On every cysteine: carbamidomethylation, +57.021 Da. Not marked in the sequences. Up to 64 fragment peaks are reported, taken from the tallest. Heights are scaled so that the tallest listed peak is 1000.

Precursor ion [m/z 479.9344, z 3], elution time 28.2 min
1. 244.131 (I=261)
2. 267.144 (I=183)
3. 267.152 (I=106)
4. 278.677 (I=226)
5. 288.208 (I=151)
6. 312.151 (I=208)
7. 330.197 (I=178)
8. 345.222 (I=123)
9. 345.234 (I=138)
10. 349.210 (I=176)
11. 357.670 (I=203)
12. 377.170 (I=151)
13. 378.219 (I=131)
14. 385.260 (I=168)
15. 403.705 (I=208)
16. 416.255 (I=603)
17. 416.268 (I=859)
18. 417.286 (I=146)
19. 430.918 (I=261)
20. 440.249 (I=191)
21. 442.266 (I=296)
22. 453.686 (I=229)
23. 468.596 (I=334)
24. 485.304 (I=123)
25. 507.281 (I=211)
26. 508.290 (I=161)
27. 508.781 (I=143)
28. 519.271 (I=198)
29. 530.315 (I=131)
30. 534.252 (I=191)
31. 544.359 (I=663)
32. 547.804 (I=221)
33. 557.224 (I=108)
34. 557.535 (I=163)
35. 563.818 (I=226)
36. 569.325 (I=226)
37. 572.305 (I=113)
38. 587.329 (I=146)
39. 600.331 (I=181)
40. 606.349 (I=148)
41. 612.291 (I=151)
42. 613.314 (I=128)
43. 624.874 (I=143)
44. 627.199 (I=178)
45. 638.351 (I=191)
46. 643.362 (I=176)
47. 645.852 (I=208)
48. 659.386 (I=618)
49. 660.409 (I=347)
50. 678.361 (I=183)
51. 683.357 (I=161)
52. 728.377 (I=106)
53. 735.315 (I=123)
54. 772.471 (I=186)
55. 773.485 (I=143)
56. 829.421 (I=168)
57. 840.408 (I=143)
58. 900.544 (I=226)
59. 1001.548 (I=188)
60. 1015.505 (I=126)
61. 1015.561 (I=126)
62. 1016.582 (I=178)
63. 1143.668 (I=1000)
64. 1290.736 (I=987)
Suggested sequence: FFKDQIDKAGLR
Confidence: 0.99
Bond coverage: 10 of 11 | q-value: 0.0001 | Precursor neutral mass: 1436.781 Da | Stretches of unproven order: L11-R12
Fragment ions: 1143.668 -> y10 | 1290.736 -> y11 | 416.268 -> y4 | 544.359 -> y5 | 659.386 -> y6 | 563.818 -> y10-NH3++ | 900.544 -> y8 | 645.852 -> y11++ | 772.471 -> y7 | 330.197 -> y6++ | 508.290 -> y9++ | 288.208 -> y2 | 378.219 -> y7-NH3++ | 1015.561 -> y9 | 345.222 -> y3 | 267.152 -> a2

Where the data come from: The origin of the sample is Arabidopsis thaliana. Sample details: material: seedlings; time: 10 days; extract: anti-GFP immunoprecipitation. Enzyme used for proteolysis: trypsin. Tandem mass spectra were obtained on timsTOF Pro by means of CID fragmentation.